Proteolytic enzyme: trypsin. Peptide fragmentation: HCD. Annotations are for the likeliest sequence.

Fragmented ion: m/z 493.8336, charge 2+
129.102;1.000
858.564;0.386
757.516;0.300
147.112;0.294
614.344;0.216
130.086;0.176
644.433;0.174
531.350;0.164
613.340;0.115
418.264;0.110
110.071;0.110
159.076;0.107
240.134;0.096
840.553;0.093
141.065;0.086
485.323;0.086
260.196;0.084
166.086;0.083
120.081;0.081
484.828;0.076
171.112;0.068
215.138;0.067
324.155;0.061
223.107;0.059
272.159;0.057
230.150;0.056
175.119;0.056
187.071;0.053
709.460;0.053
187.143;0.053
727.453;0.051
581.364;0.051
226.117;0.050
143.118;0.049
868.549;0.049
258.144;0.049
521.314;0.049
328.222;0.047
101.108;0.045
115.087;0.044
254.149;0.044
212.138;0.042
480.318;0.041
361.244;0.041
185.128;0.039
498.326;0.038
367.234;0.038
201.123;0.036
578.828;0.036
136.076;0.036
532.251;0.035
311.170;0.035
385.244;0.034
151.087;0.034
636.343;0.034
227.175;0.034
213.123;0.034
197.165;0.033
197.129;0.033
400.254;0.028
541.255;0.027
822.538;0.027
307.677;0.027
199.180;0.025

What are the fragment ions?
147.112 -> y1 +K; 260.196 -> y2 +I; 361.244 -> y3 +T; 418.264 -> y4 +G; 531.350 -> y5 +L; 644.433 -> y6 +L; 757.516 -> y7 +L; 858.564 -> y8 +T; 230.150 -> b2 +KT; 840.553 -> b8; 129.102 -> y1-H2O; 130.086 -> y1-NH3; 400.254 -> y4-H2O; 201.123 -> y4-NH3++; 212.138 -> b2-H2O; 213.123 -> b2-NH3; 709.460 -> b7-H2O; 822.538 -> b8-H2O; 101.108 -> a1; 484.828 -> prec-H2O++; 485.323 -> prec-NH3++; 141.065 -> internal GT-H2O; 143.118 -> internal LG-CO; 159.076 -> internal GT; 171.112 -> internal LG; 187.143 -> internal TL-CO; 197.129 -> internal TL-H2O; 199.180 -> internal LL-CO; 215.138 -> internal TL; 227.175 -> internal LL; 254.149 -> internal LGT-H2O; 272.159 -> internal LGT; 328.222 -> internal TLL; 385.244 -> internal LLGT

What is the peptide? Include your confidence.
KTLLLGTIK
Est. probability: 99%

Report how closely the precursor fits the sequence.
Theory gives m/z 493.8341; the error is then -0.9 ppm.

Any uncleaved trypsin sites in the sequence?
n = 1; after K1.

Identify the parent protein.
Coiled-coil domain-containing protein 42 (CCDC42, Q96M95), residues 252 to 260.